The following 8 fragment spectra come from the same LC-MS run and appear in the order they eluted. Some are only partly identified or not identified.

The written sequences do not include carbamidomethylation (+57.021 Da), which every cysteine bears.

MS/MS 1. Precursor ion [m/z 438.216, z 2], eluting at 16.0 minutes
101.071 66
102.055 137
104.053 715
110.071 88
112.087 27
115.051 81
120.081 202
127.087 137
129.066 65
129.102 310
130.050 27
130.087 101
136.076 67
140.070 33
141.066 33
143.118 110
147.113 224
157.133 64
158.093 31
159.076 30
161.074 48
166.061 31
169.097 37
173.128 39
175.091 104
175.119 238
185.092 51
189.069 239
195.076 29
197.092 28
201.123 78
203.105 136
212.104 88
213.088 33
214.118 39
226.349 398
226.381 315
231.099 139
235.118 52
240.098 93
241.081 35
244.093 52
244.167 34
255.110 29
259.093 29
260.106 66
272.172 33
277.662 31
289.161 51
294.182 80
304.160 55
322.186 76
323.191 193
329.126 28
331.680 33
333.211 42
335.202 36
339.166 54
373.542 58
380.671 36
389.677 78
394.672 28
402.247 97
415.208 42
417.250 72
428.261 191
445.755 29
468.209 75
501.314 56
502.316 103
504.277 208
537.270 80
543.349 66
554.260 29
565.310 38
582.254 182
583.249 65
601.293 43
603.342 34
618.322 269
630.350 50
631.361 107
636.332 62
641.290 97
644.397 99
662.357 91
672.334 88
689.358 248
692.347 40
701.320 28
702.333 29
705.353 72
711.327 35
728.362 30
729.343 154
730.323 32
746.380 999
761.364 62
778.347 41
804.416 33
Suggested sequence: QE(-h2o)VENFK
Conf.: 0.50
Alternative assignments: QEVE(-h2o)NFK (confidence 0.25); none of these (confidence 0.25)
Too few site-determining ions to place the modification firmly.
Interpreted peaks, assuming the first: 101.071 [a1]; 102.055 [Imm-E]; 120.081 [Imm-F]; 129.102 [y1-H2O]; 130.087 [y1-NH3]; 147.113 [y1]; 212.104 [a2]; 240.098 [b2]; 294.182 [y2]; 339.166 [b3]; 468.209 [b4]; 537.270 [y4]; 554.260 [a5]; 582.254 [b5]; 618.322 [y5-H2O]; 636.332 [y5]

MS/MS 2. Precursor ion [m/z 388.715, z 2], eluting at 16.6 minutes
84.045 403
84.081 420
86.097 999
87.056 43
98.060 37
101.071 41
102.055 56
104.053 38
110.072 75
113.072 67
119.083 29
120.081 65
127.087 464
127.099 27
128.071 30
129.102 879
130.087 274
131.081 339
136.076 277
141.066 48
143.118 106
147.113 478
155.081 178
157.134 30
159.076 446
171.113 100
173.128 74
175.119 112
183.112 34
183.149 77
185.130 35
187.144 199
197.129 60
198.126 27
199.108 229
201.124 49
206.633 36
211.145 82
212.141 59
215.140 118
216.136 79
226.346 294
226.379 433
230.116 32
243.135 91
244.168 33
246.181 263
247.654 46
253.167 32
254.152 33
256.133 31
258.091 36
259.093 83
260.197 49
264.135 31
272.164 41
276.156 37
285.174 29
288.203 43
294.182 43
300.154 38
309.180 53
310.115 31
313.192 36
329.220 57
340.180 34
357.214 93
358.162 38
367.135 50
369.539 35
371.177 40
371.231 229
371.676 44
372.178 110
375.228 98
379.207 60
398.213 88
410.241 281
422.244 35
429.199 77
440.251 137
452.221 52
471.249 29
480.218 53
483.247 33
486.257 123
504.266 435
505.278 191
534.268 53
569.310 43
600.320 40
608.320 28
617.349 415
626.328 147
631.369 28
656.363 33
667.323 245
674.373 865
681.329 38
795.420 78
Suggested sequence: TGLEEVK isolated at M+1
Conf.: 0.99
Modified residues: none
Interpreted peaks: 84.045 [Imm-E-H2O]; 84.081 [Imm-K-NH3]; 86.097 [Imm-L/I]; 102.055 [Imm-E]; 129.102 [y1-H2O]; 130.087 [y1-NH3]; 131.081 [a2]; 141.066 [b2-H2O]; 147.113 [y1]; 159.076 [b2]; 244.168 [a3]; 246.181 [y2]; 254.152 [b3-H2O]; 272.164 [b3]; 300.154 [GLE internal]; 309.180 [y5++]; 357.214 [y3-H2O]; 358.162 [EEV internal]; 372.178 [LEE internal]; 375.228 [y3]; 379.207 [p-H2O++]; 429.199 [GLEE internal]; 471.249 [LEEV internal]; 486.257 [y4-H2O]; 504.266 [y4]; 600.320 [y5-NH3]; 617.349 [y5]; 656.363 [y6-H2O]; 674.373 [y6]

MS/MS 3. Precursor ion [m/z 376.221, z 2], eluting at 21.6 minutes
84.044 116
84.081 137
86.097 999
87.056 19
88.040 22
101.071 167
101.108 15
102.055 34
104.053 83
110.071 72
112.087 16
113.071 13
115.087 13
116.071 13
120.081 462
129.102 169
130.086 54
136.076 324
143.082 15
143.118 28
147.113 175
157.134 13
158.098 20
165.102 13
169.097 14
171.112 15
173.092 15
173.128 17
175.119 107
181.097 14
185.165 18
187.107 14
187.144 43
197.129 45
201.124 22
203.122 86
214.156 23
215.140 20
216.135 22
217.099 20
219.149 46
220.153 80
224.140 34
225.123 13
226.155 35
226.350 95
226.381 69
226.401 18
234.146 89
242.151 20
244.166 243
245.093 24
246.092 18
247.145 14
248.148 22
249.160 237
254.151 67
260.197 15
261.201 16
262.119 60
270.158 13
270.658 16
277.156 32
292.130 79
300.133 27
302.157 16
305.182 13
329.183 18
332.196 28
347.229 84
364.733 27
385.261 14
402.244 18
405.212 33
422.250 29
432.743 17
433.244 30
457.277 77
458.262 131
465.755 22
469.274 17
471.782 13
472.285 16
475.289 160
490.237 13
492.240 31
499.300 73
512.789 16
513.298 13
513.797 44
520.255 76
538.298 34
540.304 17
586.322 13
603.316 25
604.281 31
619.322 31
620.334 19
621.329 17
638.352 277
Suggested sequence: no confident match

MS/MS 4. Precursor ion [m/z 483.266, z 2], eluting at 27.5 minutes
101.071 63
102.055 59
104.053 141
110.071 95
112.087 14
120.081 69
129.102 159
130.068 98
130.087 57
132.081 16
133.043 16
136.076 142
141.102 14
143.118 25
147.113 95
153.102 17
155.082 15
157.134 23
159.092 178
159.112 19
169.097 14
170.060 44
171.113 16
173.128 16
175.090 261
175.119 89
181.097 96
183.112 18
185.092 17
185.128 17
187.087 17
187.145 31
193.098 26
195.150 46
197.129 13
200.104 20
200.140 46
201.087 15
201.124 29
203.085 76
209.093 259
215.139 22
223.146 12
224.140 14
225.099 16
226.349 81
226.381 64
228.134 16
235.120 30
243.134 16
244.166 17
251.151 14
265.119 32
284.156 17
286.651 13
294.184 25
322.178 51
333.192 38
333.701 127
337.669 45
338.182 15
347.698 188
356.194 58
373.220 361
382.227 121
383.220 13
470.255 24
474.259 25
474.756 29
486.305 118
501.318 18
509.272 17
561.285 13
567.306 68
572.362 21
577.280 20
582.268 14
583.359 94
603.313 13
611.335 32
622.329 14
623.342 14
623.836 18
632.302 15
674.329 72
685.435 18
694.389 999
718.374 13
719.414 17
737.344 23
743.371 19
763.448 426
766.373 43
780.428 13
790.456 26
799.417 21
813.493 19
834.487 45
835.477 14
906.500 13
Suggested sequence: MAPT(-h2o)PIPTR
Conf.: 0.90
Modified residues: dehydration on T4
Interpreted peaks: 104.053 [Imm-M]; 112.087 [Imm-R-NH3]; 175.090 [a2]; 175.119 [y1]; 203.085 [b2]; 294.184 [T(-h2o)PI internal]; 333.701 [y6++]; 356.194 [y3-NH3]; 373.220 [y3]; 382.227 [y7++]; 474.259 [p-H2O++]; 474.756 [p-NH3++]; 486.305 [y4]; 583.359 [y5]; 763.448 [y7]; 834.487 [y8]

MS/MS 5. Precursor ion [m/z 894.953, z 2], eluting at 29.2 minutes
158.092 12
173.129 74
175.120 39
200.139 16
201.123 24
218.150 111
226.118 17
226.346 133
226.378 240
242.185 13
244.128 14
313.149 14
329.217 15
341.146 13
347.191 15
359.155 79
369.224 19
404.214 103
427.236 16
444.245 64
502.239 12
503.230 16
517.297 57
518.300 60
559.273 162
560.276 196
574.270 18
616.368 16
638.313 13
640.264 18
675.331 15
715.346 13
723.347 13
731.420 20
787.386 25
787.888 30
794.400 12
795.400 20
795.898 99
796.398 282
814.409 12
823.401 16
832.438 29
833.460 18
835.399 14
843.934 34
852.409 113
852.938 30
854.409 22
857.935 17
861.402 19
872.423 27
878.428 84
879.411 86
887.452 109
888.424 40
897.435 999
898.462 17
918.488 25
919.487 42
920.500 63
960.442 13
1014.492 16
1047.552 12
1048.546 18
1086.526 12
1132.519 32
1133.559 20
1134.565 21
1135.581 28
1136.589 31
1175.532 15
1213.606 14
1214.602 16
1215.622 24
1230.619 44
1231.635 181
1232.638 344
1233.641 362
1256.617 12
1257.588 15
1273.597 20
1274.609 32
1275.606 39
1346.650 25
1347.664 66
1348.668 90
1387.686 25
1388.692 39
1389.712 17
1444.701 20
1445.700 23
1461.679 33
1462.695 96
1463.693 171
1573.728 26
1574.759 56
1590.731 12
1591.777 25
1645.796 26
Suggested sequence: SLKDDPSQSTNVLGEAK
Conf.: 0.90
Modified residues: none
Interpreted peaks: 173.129 [a2]; 200.139 [y2-H2O]; 201.123 [b2]; 218.150 [y2]; 329.217 [b3]; 347.191 [y3]; 404.214 [y4]; 444.245 [b4]; 517.297 [y5]; 559.273 [b5]; 616.368 [y6]; 638.313 [b6-H2O]; 918.488 [y9]; 1133.559 [y11]; 1134.565 [y11 13C]; 1213.606 [y12-NH3]; 1214.602 [y12-NH3 13C]; 1230.619 [y12]

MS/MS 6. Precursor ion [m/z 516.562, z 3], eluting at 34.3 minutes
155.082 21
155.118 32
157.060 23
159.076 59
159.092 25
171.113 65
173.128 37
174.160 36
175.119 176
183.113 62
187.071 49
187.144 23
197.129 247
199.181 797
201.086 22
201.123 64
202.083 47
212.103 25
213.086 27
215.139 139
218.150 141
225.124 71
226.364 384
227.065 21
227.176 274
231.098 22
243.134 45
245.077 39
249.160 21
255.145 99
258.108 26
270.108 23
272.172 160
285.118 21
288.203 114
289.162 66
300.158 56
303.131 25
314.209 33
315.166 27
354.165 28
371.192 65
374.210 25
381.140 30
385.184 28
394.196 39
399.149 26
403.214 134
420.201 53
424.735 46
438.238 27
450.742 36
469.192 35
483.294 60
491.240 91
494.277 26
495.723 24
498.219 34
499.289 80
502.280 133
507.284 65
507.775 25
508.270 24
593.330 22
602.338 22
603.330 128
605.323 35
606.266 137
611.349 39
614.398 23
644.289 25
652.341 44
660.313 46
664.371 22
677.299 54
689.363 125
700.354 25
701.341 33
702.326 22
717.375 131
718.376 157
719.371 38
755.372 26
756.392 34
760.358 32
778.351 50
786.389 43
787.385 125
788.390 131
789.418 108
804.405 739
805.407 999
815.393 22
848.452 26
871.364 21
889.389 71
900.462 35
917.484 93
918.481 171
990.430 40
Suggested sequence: ELEDATE(-h2o)TADAMNR
Conf.: 0.20
Alternative assignments: ELEDAT(-h2o)ETADAMNR (confidence 0.15); none of these (confidence 0.65)
Too few site-determining ions to place the modification firmly.
Interpreted peaks, assuming the first: 175.119 [y1]; 215.139 [a2]; 225.124 [b2-H2O]; 243.134 [b2]; 289.162 [y2]; 354.165 [b3-H2O]; 420.201 [y3]; 469.192 [b4-H2O]; 491.240 [y4]; 495.723 [y9++]; 606.266 [y5]; 677.299 [y6]; 778.351 [y7]; 871.364 [b8]; 889.389 [y8]; 990.430 [y9]

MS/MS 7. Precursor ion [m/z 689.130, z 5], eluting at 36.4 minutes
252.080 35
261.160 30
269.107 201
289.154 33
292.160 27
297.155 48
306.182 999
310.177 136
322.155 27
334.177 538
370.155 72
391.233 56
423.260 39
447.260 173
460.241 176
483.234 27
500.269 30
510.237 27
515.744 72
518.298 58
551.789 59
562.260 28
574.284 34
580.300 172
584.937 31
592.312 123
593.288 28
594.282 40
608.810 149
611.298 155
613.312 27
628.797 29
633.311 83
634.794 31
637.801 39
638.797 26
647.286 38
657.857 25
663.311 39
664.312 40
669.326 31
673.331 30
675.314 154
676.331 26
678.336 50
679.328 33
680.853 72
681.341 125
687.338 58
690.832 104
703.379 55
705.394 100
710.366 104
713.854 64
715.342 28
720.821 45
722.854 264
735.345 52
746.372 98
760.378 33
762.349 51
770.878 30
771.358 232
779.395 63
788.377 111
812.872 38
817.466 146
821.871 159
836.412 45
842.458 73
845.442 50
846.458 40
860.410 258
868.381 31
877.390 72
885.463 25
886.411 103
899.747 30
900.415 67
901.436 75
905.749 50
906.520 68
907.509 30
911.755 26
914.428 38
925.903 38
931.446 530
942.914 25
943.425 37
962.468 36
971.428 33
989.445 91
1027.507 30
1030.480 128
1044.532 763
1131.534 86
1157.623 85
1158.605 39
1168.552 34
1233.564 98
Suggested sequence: MHTLQVPENHSVALNQTTN(deam)GHTESNNYIYK
Conf.: 0.98
Modified residues: deamidation on N19
Interpreted peaks: 269.107 [b2]; 310.177 [y2]; 370.155 [b3]; 423.260 [y3]; 483.234 [b4]; 515.744 [y8++]; 593.288 [b5-H2O]; 594.282 [b10++]; 611.298 [b5]; 628.797 [b11-H2O++]; 634.794 [y10++]; 637.801 [b11++]; 663.311 [y11++]; 678.336 [b12-H2O++]; 687.338 [b12++]; 710.366 [b6]; 713.854 [b13-H2O++]; 720.821 [y12++]; 722.854 [b13++]; 762.349 [y13-H2O++]; 770.878 [b14-NH3++]; 771.358 [y13++]; 779.395 [b14++]; 812.872 [y14-H2O++]; 821.871 [y14++]; 836.412 [b15++]; 877.390 [y15-NH3++]; 901.436 [y7]; 942.914 [y16++]; 1030.480 [y8]; 1131.534 [y9]

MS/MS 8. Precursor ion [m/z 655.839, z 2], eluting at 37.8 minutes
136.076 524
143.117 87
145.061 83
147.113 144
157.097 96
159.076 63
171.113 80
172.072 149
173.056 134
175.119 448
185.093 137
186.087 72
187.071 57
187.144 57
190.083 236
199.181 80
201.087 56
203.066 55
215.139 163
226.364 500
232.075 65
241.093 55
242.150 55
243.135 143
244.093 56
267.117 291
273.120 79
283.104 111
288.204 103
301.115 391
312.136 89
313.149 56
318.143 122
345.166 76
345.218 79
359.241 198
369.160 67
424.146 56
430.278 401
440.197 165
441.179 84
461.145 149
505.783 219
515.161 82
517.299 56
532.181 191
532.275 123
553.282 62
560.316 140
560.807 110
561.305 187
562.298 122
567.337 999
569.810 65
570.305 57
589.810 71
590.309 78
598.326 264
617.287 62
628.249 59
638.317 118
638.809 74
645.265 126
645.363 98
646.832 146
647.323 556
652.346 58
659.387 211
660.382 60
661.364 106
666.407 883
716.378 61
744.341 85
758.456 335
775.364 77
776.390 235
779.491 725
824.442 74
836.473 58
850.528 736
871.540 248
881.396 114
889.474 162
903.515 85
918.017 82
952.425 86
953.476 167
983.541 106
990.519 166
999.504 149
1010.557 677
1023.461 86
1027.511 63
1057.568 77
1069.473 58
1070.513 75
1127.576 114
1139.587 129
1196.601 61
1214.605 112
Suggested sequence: N(deam)GQCALVHAALR
Conf.: 0.98
Modified residues: deamidation on N1
Interpreted peaks: 145.061 [a2]; 173.056 [b2]; 175.119 [y1]; 186.087 [GQ internal]; 232.075 [CA internal]; 273.120 [a3]; 283.104 [b3-H2O]; 288.204 [y2]; 301.115 [b3]; 359.241 [y3]; 430.278 [y4]; 461.145 [b4]; 505.783 [y9++]; 515.161 [b5-NH3]; 532.181 [b5]; 561.305 [y10-NH3++]; 567.337 [y5]; 569.810 [y10++]; 589.810 [y11-NH3++]; 590.309 [y11-NH3++ 13C]; 598.326 [y11++]; 645.265 [b6]; 646.832 [p-H2O++]; 647.323 [p-NH3++]; 666.407 [y6]; 744.341 [b7]; 779.491 [y7]; 850.528 [y8]; 881.396 [b8]; 952.425 [b9]; 1010.557 [y9]; 1023.461 [b10]

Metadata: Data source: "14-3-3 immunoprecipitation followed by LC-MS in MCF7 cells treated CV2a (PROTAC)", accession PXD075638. Sample origin: Homo sapiens. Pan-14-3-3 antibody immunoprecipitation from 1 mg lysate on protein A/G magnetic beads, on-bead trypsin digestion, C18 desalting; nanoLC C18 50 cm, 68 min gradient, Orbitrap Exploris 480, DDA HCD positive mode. The sample: strain: MCF7; material: cells; extract: pan-14-3-3 immunoprecipitation. Protease used: trypsin. Fragment spectra were generated by HCD and measured on Orbitrap Exploris 480.